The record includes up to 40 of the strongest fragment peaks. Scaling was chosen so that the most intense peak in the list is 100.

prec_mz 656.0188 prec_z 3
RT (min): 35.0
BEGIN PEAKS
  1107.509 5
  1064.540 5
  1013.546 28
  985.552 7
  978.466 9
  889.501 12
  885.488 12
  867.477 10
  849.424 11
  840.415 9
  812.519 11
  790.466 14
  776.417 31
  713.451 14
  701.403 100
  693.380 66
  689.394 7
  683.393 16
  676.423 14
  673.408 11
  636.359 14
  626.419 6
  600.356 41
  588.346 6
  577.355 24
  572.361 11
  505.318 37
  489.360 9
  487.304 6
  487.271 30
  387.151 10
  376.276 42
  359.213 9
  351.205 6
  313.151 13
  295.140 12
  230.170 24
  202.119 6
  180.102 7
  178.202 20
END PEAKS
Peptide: [TMT6plex]-EQLTPSQLM[Oxidation]GMEK[TMT6plex]
Match confidence: almost certain, 99%
PTMs: a TMT 6/10/11-plex tag on the N-terminus, oxidation on M9 and a TMT 6/10/11-plex tag on K13 | Molecular formula: C78[13C]8H146N18[15N]2O27S2 | Calculated monoisotopic mass: 1965.0317 Da | Precursor error: +1.5 ppm | Bonds covered: 11 of 12 | Measured neutral mass: 1965.035 Da | Order taken from the database: P5-S6
Peak identities: intact tag = 230.17; int. PSQ-H2O = 295.14; int. PSQ = 313.15; b1+ = 359.21; y1+ = 376.28; b2+ = 487.27; y2-H2O+ = 487.30; y2+ = 505.32; a3+ = 572.36; b3+ = 600.36; y3+ = 636.36; a4+ = 673.41; b4-H2O+ = 683.39; y4+ = 693.38; b4+ = 701.40; y5-CH4SO+ = 776.42; y5+ = 840.42; b6-H2O+ = 867.48; b6+ = 885.49; y6-CH4SO+ = 889.50; a7+ = 985.55; b7+ = 1013.55; y7-NH3+ = 1064.54
Probable second peptide in the scan: [TMT6plex]-LYAVNAEEC[Carbamidomethyl]TTLQAR [z=3] - b3+ = 577.36; y5+ = 588.35; b4+ = 676.42; y6+ = 689.39; b5+ = 790.47; y7+ = 849.42; y8+ = 978.47; y9+ = 1107.51

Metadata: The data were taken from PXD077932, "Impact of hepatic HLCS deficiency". This sample is of Mus musculus origin. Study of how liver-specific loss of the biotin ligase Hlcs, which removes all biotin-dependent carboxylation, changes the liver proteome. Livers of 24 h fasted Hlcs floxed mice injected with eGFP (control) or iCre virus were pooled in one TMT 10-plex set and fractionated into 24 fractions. Sample conditions: run type: fraction series; material: liver; genotype: Hlcs floxed; time: 24 h fasted; tmt mix: eGFP-injected control and iCre-injected Hlcs liver knockout; fraction: 1. Proteolytic enzyme: trypsin. Acquisition details: instrument Orbitrap Fusion Lumos, fragmentation HCD.